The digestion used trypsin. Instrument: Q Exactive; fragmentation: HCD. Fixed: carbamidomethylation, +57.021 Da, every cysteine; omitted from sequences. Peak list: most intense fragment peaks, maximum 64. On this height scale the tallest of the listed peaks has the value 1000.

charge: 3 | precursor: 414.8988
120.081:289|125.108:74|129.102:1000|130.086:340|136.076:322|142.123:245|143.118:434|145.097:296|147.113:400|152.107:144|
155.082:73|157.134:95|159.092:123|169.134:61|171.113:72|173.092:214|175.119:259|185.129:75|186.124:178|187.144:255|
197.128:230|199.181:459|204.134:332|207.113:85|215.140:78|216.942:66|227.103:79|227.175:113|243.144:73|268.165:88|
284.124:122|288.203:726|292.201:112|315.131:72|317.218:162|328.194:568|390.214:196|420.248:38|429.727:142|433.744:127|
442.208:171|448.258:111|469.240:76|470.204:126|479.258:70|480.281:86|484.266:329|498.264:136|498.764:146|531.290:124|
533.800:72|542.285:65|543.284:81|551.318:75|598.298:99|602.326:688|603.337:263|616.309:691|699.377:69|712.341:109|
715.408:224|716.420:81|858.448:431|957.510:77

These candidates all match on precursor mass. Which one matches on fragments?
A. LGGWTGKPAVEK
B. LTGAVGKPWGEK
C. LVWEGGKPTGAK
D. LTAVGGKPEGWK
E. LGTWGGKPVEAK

Answer: D
Matched ions (b and y): 3 for A, 4 for B, 2 for C, 8 for D and 2 for E.

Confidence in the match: 98%
Fragment ions: 129.102 (y1-H2O), 130.086 (y1-NH3), 147.113 (y1), 159.092 (immonium W), 187.144 (a2), 197.128 (b2-H2O), 215.140 (b2), 243.144 (GGK internal), 268.165 (b3-H2O), 284.124 (PEG internal), 390.214 (y3), 429.727 (y8^2), 470.204 (PEGW internal), 479.258 (y9^2), 598.298 (y5-H2O), 616.309 (y5), 858.448 (y8), 957.510 (y9)